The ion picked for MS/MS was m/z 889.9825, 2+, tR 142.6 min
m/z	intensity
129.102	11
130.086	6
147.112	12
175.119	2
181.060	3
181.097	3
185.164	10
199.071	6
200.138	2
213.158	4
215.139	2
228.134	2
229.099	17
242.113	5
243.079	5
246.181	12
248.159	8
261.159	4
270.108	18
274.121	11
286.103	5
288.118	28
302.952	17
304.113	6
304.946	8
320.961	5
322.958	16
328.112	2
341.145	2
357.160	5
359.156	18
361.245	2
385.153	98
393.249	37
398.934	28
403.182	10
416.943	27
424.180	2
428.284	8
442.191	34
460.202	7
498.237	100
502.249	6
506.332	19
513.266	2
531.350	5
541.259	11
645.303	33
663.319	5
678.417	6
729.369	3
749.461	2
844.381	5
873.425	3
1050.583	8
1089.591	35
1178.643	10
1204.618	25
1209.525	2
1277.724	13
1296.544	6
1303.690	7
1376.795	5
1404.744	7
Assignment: SSEVVVQSYNTILALR, probable
Theoretical neutral mass: 1777.9574 Da
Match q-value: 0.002
Protein match: Tubulin gamma chain (TUB4, P53378)
Species: Saccharomyces cerevisiae
Neutral mass: 1777.950 Da
Order taken from the database: S1-E3, S8-L15
Annotation:
129.102	11	unassigned
130.086	6	unassigned
147.112	12	unassigned
175.119	2	y1+
181.060	3	unassigned
181.097	3	unassigned
185.164	10	unassigned
199.071	6	unassigned
200.138	2	unassigned
213.158	4	unassigned
215.139	2	unassigned
228.134	2	unassigned
229.099	17	unassigned
242.113	5	unassigned
243.079	5	unassigned
246.181	12	unassigned
248.159	8	unassigned
261.159	4	unassigned
270.108	18	unassigned
274.121	11	unassigned
286.103	5	b3-H2O+
288.118	28	unassigned
302.952	17	unassigned
304.113	6	b3+
304.946	8	unassigned
320.961	5	unassigned
322.958	16	unassigned
328.112	2	unassigned
341.145	2	unassigned
357.160	5	unassigned
359.156	18	unassigned
361.245	2	unassigned
385.153	98	unassigned
393.249	37	unassigned
398.934	28	unassigned
403.182	10	b4+
416.943	27	unassigned
424.180	2	unassigned
428.284	8	unassigned
442.191	34	unassigned
460.202	7	unassigned
498.237	100	unassigned
502.249	6	b5+
506.332	19	unassigned
513.266	2	unassigned
531.350	5	unassigned
541.259	11	unassigned
645.303	33	unassigned
663.319	5	unassigned
678.417	6	unassigned
729.369	3	b7+
749.461	2	unassigned
844.381	5	unassigned
873.425	3	unassigned
1050.583	8	y9+
1089.591	35	unassigned
1178.643	10	y10+
1204.618	25	unassigned
1209.525	2	unassigned
1277.724	13	y11+
1296.544	6	unassigned
1303.690	7	unassigned
1376.795	5	y12+
1404.744	7	unassigned

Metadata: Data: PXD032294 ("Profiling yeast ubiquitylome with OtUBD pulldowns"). The sample was taken from Saccharomyces cerevisiae. The sample: material: whole cell lysate, affinity pulldown eluate; medium: YPD; time: mid-exponential phase. The proteins had been digested by trypsin. The instrument used was Q Exactive.